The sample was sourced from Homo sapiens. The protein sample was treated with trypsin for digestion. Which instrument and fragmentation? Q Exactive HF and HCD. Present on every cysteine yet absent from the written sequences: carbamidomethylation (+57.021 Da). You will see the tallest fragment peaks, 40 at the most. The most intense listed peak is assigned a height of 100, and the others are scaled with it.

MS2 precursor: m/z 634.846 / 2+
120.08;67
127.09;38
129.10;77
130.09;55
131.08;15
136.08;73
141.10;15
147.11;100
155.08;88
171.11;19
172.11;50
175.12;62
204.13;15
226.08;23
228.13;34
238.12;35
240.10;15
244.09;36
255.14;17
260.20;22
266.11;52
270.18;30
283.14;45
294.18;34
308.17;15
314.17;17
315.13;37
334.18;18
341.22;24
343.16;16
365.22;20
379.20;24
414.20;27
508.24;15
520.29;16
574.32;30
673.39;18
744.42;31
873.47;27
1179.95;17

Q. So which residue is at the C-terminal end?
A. Lysine, written K.

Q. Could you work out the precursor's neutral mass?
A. M = (m/z − 1.00728) × 2 = 1267.677 Da.

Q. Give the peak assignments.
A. y1+ at 147.11, y2+ at 260.20, y5+ at 574.32, y6+ at 673.39, y7+ at 744.42, y8+ at 873.47, b1+ at 155.08, b2+ at 283.14, y1-H2O+ at 129.10, y1-NH3+ at 130.09, b2-NH3+ at 266.11, b3-NH3+ at 379.20, b4-NH3+ at 508.24, a1+ at 127.09, a2+ at 255.14, int(AV) at 171.11, int(NE-H2O) at 226.08, int(NE) at 244.09, int(LEA) at 314.17, int(NEA) at 315.13, int(VNE) at 343.16, int(EAVN) at 414.20

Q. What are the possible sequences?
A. [+26.0157]-QQLEAVNEAIK (very likely)